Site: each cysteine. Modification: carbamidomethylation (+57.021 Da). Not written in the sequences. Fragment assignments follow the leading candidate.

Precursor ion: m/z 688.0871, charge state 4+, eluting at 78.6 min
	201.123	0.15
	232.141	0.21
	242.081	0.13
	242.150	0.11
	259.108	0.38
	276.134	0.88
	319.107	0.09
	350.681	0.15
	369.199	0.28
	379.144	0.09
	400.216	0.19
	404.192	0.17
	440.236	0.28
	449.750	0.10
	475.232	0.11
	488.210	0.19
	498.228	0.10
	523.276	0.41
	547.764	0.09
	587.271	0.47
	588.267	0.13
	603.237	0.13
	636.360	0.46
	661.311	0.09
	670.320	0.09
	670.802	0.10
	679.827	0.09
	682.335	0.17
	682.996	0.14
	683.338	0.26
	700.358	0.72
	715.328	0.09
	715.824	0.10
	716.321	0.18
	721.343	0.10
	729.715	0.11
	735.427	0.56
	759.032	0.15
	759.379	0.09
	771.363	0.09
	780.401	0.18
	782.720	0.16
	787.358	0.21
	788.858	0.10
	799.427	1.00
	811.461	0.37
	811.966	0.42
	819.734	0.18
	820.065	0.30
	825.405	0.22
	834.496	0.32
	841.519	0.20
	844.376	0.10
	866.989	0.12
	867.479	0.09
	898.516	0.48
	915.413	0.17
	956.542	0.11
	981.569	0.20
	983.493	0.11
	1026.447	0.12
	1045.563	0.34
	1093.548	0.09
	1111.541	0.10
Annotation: y2 at 232.141 | b2-NH3 at 259.108 | b2 at 276.134 | int SCA at 319.107 | y6++ at 350.681 | y3 at 369.199 | int CAF at 379.144 | y7++ at 400.216 | b3 at 404.192 | y4 at 440.236 | y8++ at 449.750 | b4 at 475.232 | int DSRE at 488.210 | int REDP at 498.228 | y5-CH4SO at 523.276 | y5 at 587.271 | y6-CH4SO at 636.360 | y12++ at 682.335 | y18+++ at 682.996 | y6-NH3 at 683.338 | y6 at 700.358 | y19+++ at 721.343 | y7-CH4SO at 735.427 | y20+++ at 759.032 | y14++ at 780.401 | y21+++ at 782.720 | y7 at 799.427 | y22+++ at 825.405 | y8-CH4SO at 834.496 | b15-NH3++ at 844.376 | y9-CH4SO at 981.569 | y9 at 1045.563
Assignment: FQQAIDSREDPVSCAFVVLM(ox)AHGR - 99%
Modified residues: oxidation on M20 | Chemical formula: C118H185N35O37S2 | Theoretical neutral mass: 2748.3112 Da | Precursor mass error: +2.9 ppm | Backbone bonds with an ion: 15 of 23 | Neutral mass: 2748.319 Da | Order taken from the database: F1-Q2, S7-D10, P11-V12, S13-A15, G23-R24

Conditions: Sample from Homo sapiens. Protein digestion was performed with trypsin. Peptide fragmentation: HCD.